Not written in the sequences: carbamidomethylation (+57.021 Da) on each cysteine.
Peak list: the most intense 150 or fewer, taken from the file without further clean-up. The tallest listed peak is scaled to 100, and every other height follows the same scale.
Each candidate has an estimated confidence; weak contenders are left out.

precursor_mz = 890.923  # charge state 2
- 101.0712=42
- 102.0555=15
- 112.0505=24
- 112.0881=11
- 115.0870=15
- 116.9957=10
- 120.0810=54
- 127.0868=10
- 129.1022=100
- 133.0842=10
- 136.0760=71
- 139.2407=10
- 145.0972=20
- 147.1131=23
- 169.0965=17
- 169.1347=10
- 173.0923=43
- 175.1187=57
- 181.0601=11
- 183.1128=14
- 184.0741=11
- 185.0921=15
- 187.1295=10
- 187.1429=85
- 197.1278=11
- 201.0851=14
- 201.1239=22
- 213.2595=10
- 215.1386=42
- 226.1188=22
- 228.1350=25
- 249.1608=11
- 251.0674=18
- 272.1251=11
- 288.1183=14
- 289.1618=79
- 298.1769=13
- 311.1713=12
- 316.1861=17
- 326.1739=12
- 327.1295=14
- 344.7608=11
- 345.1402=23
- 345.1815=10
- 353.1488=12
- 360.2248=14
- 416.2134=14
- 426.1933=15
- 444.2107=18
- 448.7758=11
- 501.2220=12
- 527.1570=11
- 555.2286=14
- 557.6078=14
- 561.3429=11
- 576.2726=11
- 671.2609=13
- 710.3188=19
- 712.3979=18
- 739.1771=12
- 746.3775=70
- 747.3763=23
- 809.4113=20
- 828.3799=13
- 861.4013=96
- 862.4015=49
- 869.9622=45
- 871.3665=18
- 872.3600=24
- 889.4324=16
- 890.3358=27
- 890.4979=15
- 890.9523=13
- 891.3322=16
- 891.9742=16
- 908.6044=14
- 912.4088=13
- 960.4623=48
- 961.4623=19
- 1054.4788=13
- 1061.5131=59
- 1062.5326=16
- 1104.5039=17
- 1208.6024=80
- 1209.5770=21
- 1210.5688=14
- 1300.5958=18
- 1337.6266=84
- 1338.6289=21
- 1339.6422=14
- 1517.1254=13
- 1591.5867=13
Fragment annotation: 175.1187 [y1 +R], 289.1618 [y2 +N], 576.2726 [y5 +ATD], 746.3775 [y7 +AV], 861.4013 [y8 +N[Deamidated]], 960.4623 [y9 +V], 1061.5131 [y10 +T], 1208.6024 [y11 +F], 1337.6266 [y12 +E], 173.0923 [b2 +TA], 288.1183 [b3 +D], 345.1402 [b4 +G], 444.2107 [b5 +V], 327.1295 [b4-H2O], 426.1933 [b5-H2O], 145.0972 [a2], 416.2134 [a5], 272.1251 [int DGV], 102.0555 [imm(E)], 112.0881 [imm(R-NH3)], 120.0810 [imm(F)], 747.3763 [y7 13C], 862.4015 [y8 13C], 961.4623 [y9 13C], 1338.6289 [y12 13C], 1339.6422 [y12 13C2]
Putative peptide: TADGVEFTVN[Deamidated]AVATDNR (99%)
Calculated monoisotopic mass: 1779.8275 Da
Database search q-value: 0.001
Source protein: Uncharacterized protein (D9Q98_002867, A0A9D4TUC4)
Location: 37-53
Measured neutral mass: 1779.831 Da

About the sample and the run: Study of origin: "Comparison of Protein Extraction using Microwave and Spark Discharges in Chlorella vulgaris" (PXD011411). Sample species: Chlorella vulgaris. Sample conditions: material: whole cells; treatment: spark discharge; extract: pellet; time: directly processed. The proteins underwent trypsin digestion. Spectra were recorded on Q Exactive using HCD fragmentation.